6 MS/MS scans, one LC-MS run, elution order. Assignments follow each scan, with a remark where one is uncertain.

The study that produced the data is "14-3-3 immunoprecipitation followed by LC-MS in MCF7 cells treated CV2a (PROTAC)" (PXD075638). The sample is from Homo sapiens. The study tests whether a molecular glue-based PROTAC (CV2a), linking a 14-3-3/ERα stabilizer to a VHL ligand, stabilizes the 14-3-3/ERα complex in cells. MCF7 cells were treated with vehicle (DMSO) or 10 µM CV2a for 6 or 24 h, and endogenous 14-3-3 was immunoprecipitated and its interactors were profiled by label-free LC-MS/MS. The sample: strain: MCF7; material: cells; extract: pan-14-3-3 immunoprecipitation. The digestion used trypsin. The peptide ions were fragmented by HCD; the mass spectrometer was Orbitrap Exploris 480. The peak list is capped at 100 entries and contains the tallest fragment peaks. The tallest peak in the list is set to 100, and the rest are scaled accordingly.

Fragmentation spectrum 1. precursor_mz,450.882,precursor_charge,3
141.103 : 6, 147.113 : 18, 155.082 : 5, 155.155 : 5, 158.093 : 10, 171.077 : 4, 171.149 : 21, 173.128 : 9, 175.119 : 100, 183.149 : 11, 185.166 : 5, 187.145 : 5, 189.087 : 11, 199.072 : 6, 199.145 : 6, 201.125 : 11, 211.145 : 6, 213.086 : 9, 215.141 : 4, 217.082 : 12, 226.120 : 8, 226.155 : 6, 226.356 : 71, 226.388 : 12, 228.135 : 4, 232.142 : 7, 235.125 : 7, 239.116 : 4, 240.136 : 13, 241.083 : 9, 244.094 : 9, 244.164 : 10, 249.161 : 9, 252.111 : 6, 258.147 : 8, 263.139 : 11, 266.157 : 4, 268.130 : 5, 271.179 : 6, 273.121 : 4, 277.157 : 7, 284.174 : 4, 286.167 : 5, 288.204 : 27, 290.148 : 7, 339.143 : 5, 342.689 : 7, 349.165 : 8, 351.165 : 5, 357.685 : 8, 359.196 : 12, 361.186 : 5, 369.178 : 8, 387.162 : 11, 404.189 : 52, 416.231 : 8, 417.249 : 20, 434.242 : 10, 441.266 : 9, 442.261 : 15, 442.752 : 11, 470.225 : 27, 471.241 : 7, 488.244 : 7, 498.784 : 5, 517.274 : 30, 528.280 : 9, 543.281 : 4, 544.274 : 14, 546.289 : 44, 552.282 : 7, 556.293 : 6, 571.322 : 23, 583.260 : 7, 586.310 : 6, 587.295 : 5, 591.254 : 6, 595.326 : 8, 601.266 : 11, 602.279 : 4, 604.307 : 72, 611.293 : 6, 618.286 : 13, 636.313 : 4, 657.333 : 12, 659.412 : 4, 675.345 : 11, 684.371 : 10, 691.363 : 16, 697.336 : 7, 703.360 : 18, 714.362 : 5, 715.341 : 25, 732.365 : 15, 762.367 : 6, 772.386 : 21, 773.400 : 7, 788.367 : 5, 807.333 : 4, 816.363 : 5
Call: EKETMQSLNDR
Probability correct: 0.99
Other candidates: none in contention
Mods: none; Formula: C53H91N17O22S; Matched intensity: 34%
Peak annotations: y1 = 175.119; y2 = 290.148; y3 = 404.189; y4 = 517.274; y5 = 604.307; y6 = 732.365; b2 = 258.147; y1-NH3 = 158.093; y2-NH3 = 273.121; y3-NH3 = 387.162; y6-NH3 = 715.341; y6-H2O²⁺ = 357.685; b2-H2O = 240.136; b3-H2O = 369.178; b4-H2O = 470.225; b5-H2O = 601.266; b7-H2O = 816.363; a3 = 359.196

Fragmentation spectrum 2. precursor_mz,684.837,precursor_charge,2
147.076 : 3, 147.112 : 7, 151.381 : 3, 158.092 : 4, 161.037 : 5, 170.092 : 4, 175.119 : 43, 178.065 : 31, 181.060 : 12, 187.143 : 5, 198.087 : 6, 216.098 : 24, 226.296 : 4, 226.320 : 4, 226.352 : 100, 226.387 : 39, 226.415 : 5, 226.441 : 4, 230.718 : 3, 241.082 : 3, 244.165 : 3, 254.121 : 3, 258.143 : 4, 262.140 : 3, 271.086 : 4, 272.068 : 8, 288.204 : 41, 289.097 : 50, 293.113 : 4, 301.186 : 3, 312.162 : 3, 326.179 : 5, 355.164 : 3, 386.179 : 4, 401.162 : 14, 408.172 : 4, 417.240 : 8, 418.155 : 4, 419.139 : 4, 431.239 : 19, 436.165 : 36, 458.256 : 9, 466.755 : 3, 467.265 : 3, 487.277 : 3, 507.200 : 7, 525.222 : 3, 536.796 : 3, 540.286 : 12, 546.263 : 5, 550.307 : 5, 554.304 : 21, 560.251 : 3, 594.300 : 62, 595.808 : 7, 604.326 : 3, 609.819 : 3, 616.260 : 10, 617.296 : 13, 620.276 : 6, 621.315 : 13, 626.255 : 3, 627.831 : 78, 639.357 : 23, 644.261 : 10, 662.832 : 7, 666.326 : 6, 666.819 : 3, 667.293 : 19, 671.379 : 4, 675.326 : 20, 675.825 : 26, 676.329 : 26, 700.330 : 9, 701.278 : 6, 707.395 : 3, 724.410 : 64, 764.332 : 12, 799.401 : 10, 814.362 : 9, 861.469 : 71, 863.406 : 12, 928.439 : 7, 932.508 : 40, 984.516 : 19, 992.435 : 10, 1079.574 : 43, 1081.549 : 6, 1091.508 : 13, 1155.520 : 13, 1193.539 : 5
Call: C[Carbamidomethyl]QFAHGIHELR as its M+1 isotope
Probability correct: 0.99
Other candidates: none in contention
Mods: carbamidomethylation on C1; Formula: C59H90N20O16S; Matched intensity: 46%; Species: Homo sapiens
Peak annotations: y1 = 175.119; y2 = 288.204; y3 = 417.240; y4 = 554.304; y6 = 724.410; y7 = 861.469; y7²⁺ = 431.239; y8 = 932.508; y8²⁺ = 466.755; y9 = 1079.574; y9²⁺ = 540.286; y10²⁺ = 604.326; b2 = 289.097; b3 = 436.165; b4 = 507.200; b5 = 644.261; b6 = 701.278; b7 = 814.362; b10 = 1193.539; y1-NH3 = 158.092; y10-NH3²⁺ = 595.808; b2-H2O = 271.086; b2-NH3 = 272.068; b3-H2O = 418.155; b3-NH3 = 419.139; b5-H2O = 626.255; a3 = 408.172; precursor-H2O²⁺ = 675.326; precursor-NH3²⁺ = 675.825; precursor-NH3²⁺ iso1 = 676.329

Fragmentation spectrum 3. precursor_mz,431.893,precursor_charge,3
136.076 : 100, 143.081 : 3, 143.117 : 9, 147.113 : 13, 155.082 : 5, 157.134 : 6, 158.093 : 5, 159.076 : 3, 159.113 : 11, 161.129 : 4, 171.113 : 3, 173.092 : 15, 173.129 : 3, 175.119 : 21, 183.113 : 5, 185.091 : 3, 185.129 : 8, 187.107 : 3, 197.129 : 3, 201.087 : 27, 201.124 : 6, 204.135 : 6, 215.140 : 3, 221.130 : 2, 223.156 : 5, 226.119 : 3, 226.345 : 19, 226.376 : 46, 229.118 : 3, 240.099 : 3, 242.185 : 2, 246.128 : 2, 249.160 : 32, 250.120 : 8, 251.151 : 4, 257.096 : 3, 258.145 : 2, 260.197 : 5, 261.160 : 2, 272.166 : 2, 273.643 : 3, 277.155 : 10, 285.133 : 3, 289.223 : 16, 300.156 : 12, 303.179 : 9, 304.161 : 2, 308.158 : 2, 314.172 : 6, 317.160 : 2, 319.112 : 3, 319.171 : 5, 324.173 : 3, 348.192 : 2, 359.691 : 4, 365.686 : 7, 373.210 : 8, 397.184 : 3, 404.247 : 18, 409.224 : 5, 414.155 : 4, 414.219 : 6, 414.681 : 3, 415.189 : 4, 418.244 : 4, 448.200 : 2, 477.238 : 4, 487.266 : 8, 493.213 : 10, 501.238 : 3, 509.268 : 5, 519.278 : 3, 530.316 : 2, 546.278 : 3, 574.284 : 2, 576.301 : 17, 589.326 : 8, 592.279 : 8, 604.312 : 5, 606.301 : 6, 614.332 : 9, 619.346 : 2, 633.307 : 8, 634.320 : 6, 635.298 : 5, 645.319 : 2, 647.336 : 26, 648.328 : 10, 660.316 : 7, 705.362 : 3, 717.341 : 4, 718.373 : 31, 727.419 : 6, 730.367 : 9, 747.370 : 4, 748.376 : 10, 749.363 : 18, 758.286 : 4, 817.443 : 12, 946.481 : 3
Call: YLAEVAAGDDK[Methyl]K
Probability correct: 0.80
Other candidates: YLAEVAAGDDKK[Methyl] - 0.05; something unlisted - 0.15
Species: Homo sapiens
Peak annotations (top candidate): y1 = 147.113; y2 = 289.223; y3 = 404.247; y4 = 519.278; y6²⁺ = 324.173; y7²⁺ = 359.691; y8 = 817.443; y8²⁺ = 409.224; y9 = 946.481; y10²⁺ = 509.268; b2 = 277.155; b3 = 348.192; b4 = 477.238; b5 = 576.301; b6 = 647.336; b7 = 718.373; b11²⁺ = 574.284; a2 = 249.160; a6 = 619.346; int AEV = 300.156; int LAE = 314.172; immonium Y = 136.076

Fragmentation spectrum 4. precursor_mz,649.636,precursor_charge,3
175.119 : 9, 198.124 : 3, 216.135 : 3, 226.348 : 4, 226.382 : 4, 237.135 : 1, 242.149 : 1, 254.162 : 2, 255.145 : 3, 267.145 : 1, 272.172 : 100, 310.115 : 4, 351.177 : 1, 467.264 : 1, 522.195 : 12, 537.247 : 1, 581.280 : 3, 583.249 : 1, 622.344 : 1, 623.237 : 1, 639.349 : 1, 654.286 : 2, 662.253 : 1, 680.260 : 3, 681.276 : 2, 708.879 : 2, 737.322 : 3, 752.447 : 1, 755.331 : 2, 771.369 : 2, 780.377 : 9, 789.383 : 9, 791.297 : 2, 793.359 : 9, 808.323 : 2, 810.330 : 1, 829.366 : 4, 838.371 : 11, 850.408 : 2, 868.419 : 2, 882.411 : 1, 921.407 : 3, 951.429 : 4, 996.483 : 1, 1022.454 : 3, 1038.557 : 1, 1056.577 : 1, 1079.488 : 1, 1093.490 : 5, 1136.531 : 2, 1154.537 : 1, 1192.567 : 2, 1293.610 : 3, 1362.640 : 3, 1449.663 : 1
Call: KSS[Phospho]TVATLQGTPDHGDPR
Probability correct: 0.65
Other candidates: KSST[Phospho]VATLQGTPDHGDPR - 0.20; KS[Phospho]STVATLQGTPDHGDPR - 0.15
Species: Homo sapiens
Peak annotations (top candidate): y1 = 175.119; y2 = 272.172; y5 = 581.280; y7 = 793.359; y9 = 951.429; y10 = 1079.488; y11 = 1192.567; y12 = 1293.610; b2 = 216.135; b5 = 583.249; b6 = 654.286; b7 = 755.331; b8 = 868.419; b9 = 996.483; b11 = 1154.537; b16²⁺ = 838.371; y2-H2O = 254.162; y2-NH3 = 255.145; b2-H2O = 198.124; b7-H2O = 737.322; b8-H2O = 850.408; b11-H3PO4 = 1056.577; b11-H2O = 1136.531; b16-H3PO4²⁺ = 789.383; b16-H2O²⁺ = 829.366; int LQ = 242.149; int DHG = 310.115; int PDHGD = 522.195

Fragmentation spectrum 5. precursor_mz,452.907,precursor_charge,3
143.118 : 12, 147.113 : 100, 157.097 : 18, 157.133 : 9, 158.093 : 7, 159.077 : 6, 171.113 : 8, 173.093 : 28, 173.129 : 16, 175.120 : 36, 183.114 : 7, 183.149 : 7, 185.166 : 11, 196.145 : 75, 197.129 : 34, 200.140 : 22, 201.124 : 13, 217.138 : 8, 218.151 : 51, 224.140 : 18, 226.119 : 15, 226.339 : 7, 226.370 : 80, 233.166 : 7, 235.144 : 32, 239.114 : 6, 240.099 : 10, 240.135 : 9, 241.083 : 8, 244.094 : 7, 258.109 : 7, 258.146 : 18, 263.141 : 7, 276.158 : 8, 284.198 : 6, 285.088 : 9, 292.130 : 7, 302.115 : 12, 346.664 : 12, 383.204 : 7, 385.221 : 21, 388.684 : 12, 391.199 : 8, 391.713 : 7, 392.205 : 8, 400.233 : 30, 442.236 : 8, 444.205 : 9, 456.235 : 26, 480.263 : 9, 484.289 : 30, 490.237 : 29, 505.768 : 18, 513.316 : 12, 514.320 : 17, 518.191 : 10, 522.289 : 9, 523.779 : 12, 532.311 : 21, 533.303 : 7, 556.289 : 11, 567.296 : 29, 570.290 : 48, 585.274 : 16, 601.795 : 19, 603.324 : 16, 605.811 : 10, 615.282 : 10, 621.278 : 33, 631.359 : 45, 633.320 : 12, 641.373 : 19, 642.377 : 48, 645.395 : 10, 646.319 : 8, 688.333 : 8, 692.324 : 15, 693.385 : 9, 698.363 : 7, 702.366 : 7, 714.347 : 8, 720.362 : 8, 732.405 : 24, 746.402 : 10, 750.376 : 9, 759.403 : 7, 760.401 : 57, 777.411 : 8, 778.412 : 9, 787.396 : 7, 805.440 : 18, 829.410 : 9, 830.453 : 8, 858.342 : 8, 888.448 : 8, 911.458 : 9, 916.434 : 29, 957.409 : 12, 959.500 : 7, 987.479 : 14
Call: QIS[Dehydrated]SLRDEVEAK
Probability correct: 0.55
Other candidates: QISS[Dehydrated]LRDEVEAK - 0.05; something unlisted - 0.40
Peak annotations (top candidate): y1 = 147.113; y2 = 218.151; y8²⁺ = 480.263; y9²⁺ = 523.779; b7²⁺ = 391.713; b8 = 911.458; b8²⁺ = 456.235; b9²⁺ = 505.768; b10²⁺ = 570.290; b11²⁺ = 605.811; y2-H2O = 200.140; y2-NH3 = 201.124; y7-NH3 = 829.410; b2-H2O = 224.140; b7-NH3²⁺ = 383.204; int LRD = 385.221

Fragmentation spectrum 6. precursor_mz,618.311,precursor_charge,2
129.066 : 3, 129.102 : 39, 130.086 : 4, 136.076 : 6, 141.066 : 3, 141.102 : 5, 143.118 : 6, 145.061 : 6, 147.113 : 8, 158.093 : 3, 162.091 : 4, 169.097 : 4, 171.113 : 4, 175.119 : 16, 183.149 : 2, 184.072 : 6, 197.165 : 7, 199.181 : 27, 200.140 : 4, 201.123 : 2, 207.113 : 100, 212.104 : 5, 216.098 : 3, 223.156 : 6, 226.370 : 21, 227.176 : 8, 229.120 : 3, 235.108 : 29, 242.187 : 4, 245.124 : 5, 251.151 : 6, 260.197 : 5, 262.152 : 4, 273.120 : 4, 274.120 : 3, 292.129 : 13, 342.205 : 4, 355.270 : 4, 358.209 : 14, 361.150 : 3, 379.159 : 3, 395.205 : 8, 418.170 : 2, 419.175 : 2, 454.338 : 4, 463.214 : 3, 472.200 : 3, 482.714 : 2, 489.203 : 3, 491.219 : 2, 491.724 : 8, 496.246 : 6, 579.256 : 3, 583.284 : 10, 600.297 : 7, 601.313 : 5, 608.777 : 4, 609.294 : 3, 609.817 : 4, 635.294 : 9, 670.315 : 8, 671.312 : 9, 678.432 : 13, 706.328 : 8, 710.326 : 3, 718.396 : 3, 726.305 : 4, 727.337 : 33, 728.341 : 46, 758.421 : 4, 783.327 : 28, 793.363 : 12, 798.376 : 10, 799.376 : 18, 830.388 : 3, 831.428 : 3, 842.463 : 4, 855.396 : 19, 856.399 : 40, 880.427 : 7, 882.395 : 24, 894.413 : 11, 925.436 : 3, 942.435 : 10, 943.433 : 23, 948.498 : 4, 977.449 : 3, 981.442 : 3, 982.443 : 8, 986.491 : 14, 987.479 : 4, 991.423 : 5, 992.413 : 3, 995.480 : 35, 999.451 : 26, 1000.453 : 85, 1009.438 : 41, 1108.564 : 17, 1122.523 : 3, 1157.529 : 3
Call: LIDTSASMNQR
Probability correct: 0.90
Other candidates: none in contention
Mods: none; Formula: C49H86N16O19S; Matched intensity: 14%
Peak annotations: y1 = 175.119; y5 = 635.294; y6 = 706.328; y7 = 793.363; y8 = 894.413; y9 = 1009.438; y10 = 1122.523; b2 = 227.176; b3 = 342.205; b6 = 601.313; y1-NH3 = 158.093; y9-H2O = 991.423; y9-NH3 = 992.413; a2 = 199.181; precursor-H2O²⁺ = 609.294